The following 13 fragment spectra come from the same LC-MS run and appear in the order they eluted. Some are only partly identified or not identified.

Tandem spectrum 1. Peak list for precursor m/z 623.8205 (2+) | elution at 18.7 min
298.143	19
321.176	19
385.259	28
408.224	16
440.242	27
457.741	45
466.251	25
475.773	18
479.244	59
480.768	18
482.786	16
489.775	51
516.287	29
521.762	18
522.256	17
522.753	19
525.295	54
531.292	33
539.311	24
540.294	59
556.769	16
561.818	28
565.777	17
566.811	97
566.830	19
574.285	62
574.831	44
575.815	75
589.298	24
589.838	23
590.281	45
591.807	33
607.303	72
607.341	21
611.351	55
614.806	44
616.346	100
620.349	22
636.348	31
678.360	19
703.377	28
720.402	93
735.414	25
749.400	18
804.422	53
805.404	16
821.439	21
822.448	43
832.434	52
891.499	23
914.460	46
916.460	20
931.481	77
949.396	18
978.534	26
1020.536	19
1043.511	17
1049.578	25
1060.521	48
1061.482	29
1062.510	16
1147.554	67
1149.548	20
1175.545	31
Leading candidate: VSEQT[Dehydrated]LQSASSK
Reliability: 0.60
Other candidates: VSE[Dehydrated]QTLQSASSK [0.05]
Annotated peaks for the first candidate: b3-H2O = 298.143; y3 = 321.176; y5 = 479.244; y10-H2O²⁺ = 521.762; y10-NH3²⁺ = 522.256; y10-NH3²⁺ M+1 = 522.753; y11²⁺ = 574.285; y6-H2O = 589.298; y6-NH3 = 590.281; y6 = 607.303; precursor-H2O²⁺ = 614.806; y9-NH3 = 914.460; y9 = 931.481; y10 = 1060.521; y11 = 1147.554

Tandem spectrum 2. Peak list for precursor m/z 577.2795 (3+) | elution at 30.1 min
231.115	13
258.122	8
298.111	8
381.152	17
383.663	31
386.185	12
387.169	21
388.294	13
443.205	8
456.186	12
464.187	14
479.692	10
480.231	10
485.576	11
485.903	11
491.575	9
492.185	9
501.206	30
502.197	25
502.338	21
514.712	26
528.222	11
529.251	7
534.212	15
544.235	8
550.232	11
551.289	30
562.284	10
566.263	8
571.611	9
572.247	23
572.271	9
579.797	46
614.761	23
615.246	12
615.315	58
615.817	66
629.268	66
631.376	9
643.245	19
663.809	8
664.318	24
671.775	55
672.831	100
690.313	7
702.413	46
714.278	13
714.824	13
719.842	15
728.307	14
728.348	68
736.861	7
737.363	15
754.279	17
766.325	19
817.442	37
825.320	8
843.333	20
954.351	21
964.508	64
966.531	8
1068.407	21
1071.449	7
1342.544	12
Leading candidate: unassigned

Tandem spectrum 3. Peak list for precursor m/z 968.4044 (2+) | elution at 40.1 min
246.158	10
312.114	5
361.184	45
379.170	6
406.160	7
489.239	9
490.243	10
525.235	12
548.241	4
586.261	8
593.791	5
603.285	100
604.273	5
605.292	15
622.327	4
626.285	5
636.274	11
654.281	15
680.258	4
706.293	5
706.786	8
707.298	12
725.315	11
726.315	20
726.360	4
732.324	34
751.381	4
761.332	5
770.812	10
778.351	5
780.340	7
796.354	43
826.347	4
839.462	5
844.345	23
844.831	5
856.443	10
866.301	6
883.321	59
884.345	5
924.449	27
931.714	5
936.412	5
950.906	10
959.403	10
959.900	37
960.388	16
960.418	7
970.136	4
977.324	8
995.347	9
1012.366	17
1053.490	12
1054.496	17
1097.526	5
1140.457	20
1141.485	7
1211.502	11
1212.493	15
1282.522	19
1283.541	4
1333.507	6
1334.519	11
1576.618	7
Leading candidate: FTFEEAAKEC[Trioxidation]ENQDAR
Reliability: 0.90
Modifications: trioxidation on C10
Bond coverage: 13 of 15
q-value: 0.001
Order not shown by the fragments: F1-T2, A15-R16
Annotated peaks: y2 = 246.158; y3 = 361.184; int(FEE) = 406.160; y4 = 489.239; b4 = 525.235; y5-NH3 = 586.261; y5 = 603.285; a5 = 626.285; b5-H2O = 636.274; b5 = 654.281; y12²⁺ = 706.293; b6-H2O = 707.298; b6 = 725.315; y6 = 732.324; y13²⁺ = 770.812; b7-H2O = 778.351; b7 = 796.354; y14²⁺ = 844.345; y7-NH3 = 866.301; y7 = 883.321; b8 = 924.449; precursor-H2O²⁺ = 959.403; precursor-NH3²⁺ = 959.900; y8-NH3 = 995.347; y8 = 1012.366; b9 = 1053.490; y9 = 1140.457; y10 = 1211.502; y11 = 1282.522

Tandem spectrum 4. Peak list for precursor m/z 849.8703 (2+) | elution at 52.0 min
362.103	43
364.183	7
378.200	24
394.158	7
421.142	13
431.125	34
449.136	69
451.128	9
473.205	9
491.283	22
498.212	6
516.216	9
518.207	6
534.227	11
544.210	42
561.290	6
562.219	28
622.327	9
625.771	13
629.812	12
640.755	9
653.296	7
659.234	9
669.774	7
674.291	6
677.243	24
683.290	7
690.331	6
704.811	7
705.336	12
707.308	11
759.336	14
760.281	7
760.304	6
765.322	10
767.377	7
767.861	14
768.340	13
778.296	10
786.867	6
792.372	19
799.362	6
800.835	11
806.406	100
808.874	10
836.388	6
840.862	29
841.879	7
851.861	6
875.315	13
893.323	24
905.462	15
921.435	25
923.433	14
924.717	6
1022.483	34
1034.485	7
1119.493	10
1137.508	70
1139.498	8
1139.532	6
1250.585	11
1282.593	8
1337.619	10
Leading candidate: [Formyl]-MSDSLDTDPSMLGSSK
Reliability: 0.85
Modifications: formylation on the N-terminus
Bond coverage: 9 of 15
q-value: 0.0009
Order not shown by the fragments: M1-D3, P9-S10, G13-K16
Annotated peaks: b3 = 362.103; y4 = 378.200; a4 = 421.142; b4-H2O = 431.125; b4 = 449.136; y5 = 491.283; a5 = 534.227; b5-H2O = 544.210; b5 = 562.219; y6 = 622.327; b6-H2O = 659.234; b6 = 677.243; b7-H2O = 760.281; b7 = 778.296; y8 = 806.406; precursor-H2O²⁺ = 840.862; b8-H2O = 875.315; b8 = 893.323; y9 = 921.435; y10 = 1022.483; y11-H2O = 1119.493; y11 = 1137.508; y12 = 1250.585; y13 = 1337.619

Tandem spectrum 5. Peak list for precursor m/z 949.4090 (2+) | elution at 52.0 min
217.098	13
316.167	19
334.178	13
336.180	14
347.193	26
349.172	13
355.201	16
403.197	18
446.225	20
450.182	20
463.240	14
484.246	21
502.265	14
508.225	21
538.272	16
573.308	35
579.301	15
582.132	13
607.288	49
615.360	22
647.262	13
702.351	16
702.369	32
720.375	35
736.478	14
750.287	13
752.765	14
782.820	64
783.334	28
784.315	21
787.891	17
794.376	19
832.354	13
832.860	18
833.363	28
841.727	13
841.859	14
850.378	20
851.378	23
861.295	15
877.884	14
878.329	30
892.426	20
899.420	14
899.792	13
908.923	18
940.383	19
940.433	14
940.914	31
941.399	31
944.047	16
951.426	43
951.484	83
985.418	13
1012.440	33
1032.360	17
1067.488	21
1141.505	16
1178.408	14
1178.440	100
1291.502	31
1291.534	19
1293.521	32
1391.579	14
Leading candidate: FSVC[Propionamide]VLGDQQHC[Trioxidation]DEAK
Reliability: 0.85
Modifications: propionamide on C4 and trioxidation on C12
Bond coverage: 9 of 15
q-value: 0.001
Order not shown by the fragments: F1-S2, G7-D8, H11-D13, E14-K16
Annotated peaks: b2-H2O = 217.098; b3-H2O = 316.167; b3 = 334.178; y3 = 347.193; b4 = 508.225; a5 = 579.301; b5 = 607.288; b6-H2O = 702.369; b6 = 720.375; y6 = 750.287; y13²⁺ = 782.820; y14²⁺ = 832.354; y14²⁺ M+1 = 832.860; y14²⁺ M+2 = 833.363; y7-NH3 = 861.295; y7 = 878.329; b8 = 892.426; precursor-H2O²⁺ = 940.383; y10 = 1178.440; y11 = 1291.534

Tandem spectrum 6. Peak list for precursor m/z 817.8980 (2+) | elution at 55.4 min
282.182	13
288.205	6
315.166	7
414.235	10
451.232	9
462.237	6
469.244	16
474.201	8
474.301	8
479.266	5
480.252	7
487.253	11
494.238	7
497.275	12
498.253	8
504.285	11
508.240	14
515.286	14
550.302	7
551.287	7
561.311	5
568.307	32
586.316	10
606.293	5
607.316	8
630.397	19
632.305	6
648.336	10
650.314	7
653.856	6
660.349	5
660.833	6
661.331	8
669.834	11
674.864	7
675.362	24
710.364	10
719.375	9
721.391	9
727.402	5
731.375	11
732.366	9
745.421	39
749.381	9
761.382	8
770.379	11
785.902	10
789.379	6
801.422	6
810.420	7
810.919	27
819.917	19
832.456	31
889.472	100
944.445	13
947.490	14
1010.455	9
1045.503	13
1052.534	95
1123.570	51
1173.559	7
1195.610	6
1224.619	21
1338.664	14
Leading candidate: AYGGLQTSSYLMSTR
Reliability: 0.90
Modifications: none
Bond coverage: 6 of 14
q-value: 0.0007
Order not shown by the fragments: A1-L5, M12-R15
Annotated peaks: b5 = 462.237; y4 = 494.238; y5 = 607.316; y6 = 770.379; y8 = 944.445; b10-H2O = 1010.455; y9 = 1045.503; y10 = 1173.559

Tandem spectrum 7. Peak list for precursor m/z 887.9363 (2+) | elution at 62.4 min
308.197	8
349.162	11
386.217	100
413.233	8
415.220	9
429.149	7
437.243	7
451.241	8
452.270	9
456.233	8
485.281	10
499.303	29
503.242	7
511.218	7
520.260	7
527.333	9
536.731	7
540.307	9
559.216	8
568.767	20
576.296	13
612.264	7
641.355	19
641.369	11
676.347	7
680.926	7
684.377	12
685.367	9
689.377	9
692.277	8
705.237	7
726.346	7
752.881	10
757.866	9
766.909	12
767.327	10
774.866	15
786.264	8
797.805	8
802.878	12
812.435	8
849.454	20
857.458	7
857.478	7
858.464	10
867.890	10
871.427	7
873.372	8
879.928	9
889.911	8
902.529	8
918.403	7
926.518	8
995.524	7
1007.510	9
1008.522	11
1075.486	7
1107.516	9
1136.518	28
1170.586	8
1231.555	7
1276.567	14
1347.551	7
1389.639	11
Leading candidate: VNN[Deamidated]GGC[Propionamide]STLC[Propionamide]LAIPGGR
Reliability: 0.30
Other candidates: VN[Deamidated]NGGC[Propionamide]STLC[Propionamide]LAIPGGR [0.05]
Annotated peaks for the first candidate: y4 = 386.217; y5 = 499.303; y8 = 857.458; b9 = 918.403; b12 = 1276.567; b13 = 1389.639

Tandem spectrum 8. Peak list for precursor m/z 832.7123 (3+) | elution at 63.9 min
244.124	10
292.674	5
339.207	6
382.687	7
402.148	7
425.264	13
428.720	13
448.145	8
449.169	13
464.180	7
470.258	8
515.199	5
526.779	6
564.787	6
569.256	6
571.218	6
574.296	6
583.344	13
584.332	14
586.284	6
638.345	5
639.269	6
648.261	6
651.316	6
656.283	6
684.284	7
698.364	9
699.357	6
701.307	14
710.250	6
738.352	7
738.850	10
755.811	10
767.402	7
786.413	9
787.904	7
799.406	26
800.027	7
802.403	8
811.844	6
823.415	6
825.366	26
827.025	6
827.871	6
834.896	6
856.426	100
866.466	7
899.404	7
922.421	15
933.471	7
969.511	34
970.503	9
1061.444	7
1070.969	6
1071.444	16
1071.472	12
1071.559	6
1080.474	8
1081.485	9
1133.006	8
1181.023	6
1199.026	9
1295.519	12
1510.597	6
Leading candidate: VGSIDNDFC[Propionamide]GTDMTIGTDSALHR
Reliability: 0.90
Modifications: propionamide on C9
Bond coverage: 9 of 22
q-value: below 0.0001
Order not shown by the fragments: G2-N6, F8-D12, M13-T14, D18-A20, L21-R23
Annotated peaks: b4-H2O = 339.207; y3 = 425.264; y8²⁺ = 428.720; int(TDMT) = 449.169; y10-H2O²⁺ = 526.779; b6-NH3 = 569.256; b6 = 586.284; b7-NH3 = 684.284; y6 = 698.364; b7 = 701.307; y7 = 799.406; precursor-NH3³⁺ = 827.025; y8 = 856.426; y9 = 969.511; b10-H2O = 1061.444; y22²⁺ = 1199.026; b12 = 1295.519; b14-NH3 = 1510.597

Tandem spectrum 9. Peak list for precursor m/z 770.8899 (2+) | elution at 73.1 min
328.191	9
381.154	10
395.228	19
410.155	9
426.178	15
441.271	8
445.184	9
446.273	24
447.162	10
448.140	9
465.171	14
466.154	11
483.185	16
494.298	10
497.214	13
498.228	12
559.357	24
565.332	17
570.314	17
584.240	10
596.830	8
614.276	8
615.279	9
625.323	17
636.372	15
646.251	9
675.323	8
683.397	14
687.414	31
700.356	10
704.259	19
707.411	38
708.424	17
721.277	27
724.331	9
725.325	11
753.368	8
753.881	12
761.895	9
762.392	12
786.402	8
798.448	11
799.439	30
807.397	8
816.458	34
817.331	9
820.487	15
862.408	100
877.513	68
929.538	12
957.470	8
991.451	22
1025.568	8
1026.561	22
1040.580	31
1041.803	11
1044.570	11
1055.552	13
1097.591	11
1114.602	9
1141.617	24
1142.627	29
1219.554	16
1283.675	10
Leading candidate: EQWAN[Ammonia-loss]LEQLSAIR
Reliability: 0.75
Annotated peaks: b3-H2O = 426.178; y4 = 446.273; b4-H2O = 497.214; y5 = 559.357; y6 = 687.414; b6 = 725.325; y7-H2O = 798.448; y7-NH3 = 799.439; y7 = 816.458; y8 = 929.538; y9 = 1026.561; y10 = 1097.591; y11 = 1283.675

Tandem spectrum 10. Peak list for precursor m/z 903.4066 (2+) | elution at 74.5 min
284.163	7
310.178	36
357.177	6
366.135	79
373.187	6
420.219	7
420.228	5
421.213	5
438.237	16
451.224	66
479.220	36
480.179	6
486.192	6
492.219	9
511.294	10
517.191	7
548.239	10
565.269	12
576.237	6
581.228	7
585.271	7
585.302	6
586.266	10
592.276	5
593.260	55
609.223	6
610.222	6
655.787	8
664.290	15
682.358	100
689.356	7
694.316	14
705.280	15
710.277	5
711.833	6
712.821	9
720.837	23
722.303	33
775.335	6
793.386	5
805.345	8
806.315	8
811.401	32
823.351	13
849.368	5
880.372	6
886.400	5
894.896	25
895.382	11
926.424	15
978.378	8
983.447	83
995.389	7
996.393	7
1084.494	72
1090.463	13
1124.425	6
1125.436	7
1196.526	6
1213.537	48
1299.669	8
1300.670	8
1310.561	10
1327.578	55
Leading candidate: TC[Trioxidation]LLNETGDEPFQYK
Reliability: 0.85
Modifications: trioxidation on C2
Bond coverage: 11 of 14
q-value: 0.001
Order not shown by the fragments: T1-L3, Y14-K15
Annotated peaks: y2 = 310.178; int(LNE) = 357.177; b3 = 366.135; int(PFQ) = 373.187; y3-NH3 = 421.213; y3 = 438.237; a4 = 451.224; b4 = 479.220; y8²⁺ = 492.219; a5 = 565.269; b5-NH3 = 576.237; y4 = 585.302; b5 = 593.260; y11-NH3²⁺ = 655.787; y11²⁺ = 664.290; y5 = 682.358; b6-NH3 = 705.280; y12-H2O²⁺ = 711.833; y12²⁺ = 720.837; b6 = 722.303; y6-H2O = 793.386; b7-H2O = 805.345; b7-NH3 = 806.315; y6 = 811.401; b7 = 823.351; b8 = 880.372; precursor-NH3²⁺ = 894.896; y7 = 926.424; b9-NH3 = 978.378; y8 = 983.447; b9 = 995.389; b9 M+1 = 996.393; y9 = 1084.494; b10 = 1124.425; b10 M+1 = 1125.436; y10-NH3 = 1196.526; y10 = 1213.537; y11-NH3 = 1310.561; y11 = 1327.578

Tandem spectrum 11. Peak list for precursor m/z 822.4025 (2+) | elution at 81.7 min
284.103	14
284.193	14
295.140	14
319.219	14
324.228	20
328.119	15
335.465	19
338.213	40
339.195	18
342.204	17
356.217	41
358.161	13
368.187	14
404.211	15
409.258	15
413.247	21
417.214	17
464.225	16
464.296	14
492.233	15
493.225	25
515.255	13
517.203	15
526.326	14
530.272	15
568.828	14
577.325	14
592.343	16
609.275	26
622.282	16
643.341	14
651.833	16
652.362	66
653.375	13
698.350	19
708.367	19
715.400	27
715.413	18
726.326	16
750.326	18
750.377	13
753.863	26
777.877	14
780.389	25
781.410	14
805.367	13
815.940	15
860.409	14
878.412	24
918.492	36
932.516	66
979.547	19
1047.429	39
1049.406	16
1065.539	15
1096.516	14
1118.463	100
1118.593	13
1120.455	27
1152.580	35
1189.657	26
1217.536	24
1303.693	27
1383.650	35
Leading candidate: FLGC[Propionamide]SFSLEEALEK
Reliability: 0.60
Annotated peaks: b4 = 492.233; b6 = 726.326; y8 = 918.492; y9 = 1065.539; y10 = 1152.580; y12 = 1383.650

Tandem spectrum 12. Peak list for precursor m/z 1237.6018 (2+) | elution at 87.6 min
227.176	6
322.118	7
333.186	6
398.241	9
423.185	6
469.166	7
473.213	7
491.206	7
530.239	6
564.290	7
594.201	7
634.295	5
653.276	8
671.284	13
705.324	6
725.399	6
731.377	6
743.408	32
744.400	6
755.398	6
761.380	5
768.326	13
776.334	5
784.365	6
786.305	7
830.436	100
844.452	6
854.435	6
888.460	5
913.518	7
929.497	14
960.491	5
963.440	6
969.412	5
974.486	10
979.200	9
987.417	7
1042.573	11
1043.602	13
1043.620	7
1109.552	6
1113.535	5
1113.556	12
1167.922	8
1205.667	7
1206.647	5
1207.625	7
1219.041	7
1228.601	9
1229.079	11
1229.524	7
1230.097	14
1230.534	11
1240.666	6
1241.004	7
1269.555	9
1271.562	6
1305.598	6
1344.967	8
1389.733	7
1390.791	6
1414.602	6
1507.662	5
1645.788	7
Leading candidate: TFC[Propionamide]FTNN[Deamidated]GQALYLVSPTEIQR
Reliability: 0.50
Other candidates: TFC[Propionamide]FTN[Deamidated]NGQALYLVSPTEIQR [0.35]
Annotated peaks for the first candidate: b5-H2O = 653.276; b5 = 671.284; y6-H2O = 725.399; y6 = 743.408; y7 = 830.436; y8 = 929.497; y9 = 1042.573; y19²⁺ = 1113.556; y10 = 1205.667; precursor-H2O²⁺ = 1228.601; precursor-NH3²⁺ = 1229.079; b11 = 1269.555; b12-H2O = 1414.602

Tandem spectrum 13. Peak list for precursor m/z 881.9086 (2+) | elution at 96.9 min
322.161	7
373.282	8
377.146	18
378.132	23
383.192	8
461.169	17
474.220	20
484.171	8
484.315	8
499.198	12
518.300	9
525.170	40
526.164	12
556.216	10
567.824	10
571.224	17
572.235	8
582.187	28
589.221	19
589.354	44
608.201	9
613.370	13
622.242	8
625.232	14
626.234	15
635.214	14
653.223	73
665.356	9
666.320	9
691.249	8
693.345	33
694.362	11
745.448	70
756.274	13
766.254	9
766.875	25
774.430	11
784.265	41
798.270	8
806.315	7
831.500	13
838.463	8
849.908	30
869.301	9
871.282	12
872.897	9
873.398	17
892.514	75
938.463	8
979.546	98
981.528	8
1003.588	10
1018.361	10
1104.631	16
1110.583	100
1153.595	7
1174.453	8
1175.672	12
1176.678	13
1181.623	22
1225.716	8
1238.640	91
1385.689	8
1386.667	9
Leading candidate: N[Deamidated]DFM[Oxidation]GAMSFGVSELLK
Reliability: 0.99
Modifications: deamidation on N1 and oxidation on M4
Bond coverage: 10 of 15
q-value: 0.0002
Order not shown by the fragments: N1-D2, G10-V11, S12-E13, L14-K16
Annotated peaks: y3 = 373.282; b3 = 378.132; b4-CH4SO = 461.169; y4-H2O = 484.315; b4 = 525.170; b5 = 582.187; b6-CH4SO = 589.221; y5 = 589.354; a6 = 625.232; b6-H2O = 635.214; b6 = 653.223; y13²⁺ = 693.345; y7 = 745.448; a7 = 756.274; b7-H2O = 766.254; y14²⁺ = 766.875; b7 = 784.265; precursor-CH4SO²⁺ = 849.908; b8 = 871.282; precursor-H2O²⁺ = 872.897; precursor-NH3²⁺ = 873.398; y8 = 892.514; y9 = 979.546; b9 = 1018.361; y10 = 1110.583; b11 = 1174.453; y11 = 1181.623; y12 = 1238.640; y13 = 1385.689

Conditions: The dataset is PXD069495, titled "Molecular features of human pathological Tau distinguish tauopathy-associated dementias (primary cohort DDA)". Origin (species): Homo sapiens. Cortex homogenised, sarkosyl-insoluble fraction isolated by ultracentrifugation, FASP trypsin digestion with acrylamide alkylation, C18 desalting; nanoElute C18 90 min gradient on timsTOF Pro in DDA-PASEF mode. The sample: material: cerebral cortex; clinical group: chronic traumatic encephalopathy; extract: sarkosyl-insoluble fraction. Protease used: trypsin. The instrument was timsTOF Pro.